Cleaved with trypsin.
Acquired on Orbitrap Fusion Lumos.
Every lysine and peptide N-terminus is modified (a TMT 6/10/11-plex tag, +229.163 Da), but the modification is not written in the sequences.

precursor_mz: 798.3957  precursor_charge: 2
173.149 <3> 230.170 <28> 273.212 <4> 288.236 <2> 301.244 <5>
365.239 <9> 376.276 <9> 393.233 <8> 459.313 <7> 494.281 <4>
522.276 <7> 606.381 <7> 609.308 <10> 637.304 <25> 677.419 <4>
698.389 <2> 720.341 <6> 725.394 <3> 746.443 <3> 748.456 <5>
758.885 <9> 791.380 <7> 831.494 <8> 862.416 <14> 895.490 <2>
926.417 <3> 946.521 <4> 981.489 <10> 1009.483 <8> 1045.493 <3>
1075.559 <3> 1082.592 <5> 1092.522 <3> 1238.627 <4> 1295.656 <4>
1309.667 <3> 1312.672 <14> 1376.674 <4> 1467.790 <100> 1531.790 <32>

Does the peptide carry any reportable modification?
Yes, list oxidation on M4 and oxidation on M8.

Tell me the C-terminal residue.
Lysine (K).

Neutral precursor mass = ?
First m/z − 1.00728, then × 2: 1594.777 Da.

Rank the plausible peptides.
* YEDM[+15.9949]AAFM[+15.9949]K	0.99

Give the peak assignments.
230.170 -> whole tag, 637.304 -> b3, 862.416 -> b6-CH4SO, 609.308 -> a3, 376.276 -> y1, 365.239 -> a1, 393.233 -> b1, 1009.483 -> b7-CH4SO, 459.313 -> y2-CH4SO, 522.276 -> b2, 606.381 -> y3-CH4SO, 791.380 -> b5-CH4SO, 720.341 -> b4-CH4SO, 748.456 -> y5-CH4SO, 494.281 -> a2, 677.419 -> y4-CH4SO, 926.417 -> b6, 895.490 -> y6-CH4SO